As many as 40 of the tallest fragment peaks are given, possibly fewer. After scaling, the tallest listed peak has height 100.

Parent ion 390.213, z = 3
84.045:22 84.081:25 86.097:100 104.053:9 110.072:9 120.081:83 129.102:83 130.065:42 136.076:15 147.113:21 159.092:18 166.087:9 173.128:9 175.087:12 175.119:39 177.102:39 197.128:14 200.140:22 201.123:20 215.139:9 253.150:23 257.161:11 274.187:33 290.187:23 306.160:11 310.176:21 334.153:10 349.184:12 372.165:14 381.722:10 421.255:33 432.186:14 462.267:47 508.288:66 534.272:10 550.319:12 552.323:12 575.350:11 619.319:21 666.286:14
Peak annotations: Q-NH3 immonium at 84.05, K-NH3 immonium at 84.08, F immonium at 120.08, W immonium at 159.09, y1 at 175.12, b2 at 200.14, y2-NH3 at 257.16, y2 at 274.19, y3 at 421.26, y4 at 508.29, y5-NH3 at 619.32
Top hit: AKFWQSFVR
Reliability: 0.99
Alternatives: none
Modified residues: none
Explained intensity: 37%
Bond coverage: 5 of 8
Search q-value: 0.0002
Residues the ladder does not order: A1-K2, F3-Q5

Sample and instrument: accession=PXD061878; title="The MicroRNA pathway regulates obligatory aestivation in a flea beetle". The material is from Psylliodes chrysocephalus. Sample details: material: whole body, adult females (pool of 4). The proteins were cleaved with trypsin. Fragmentation by HCD; spectra measured on Q Exactive.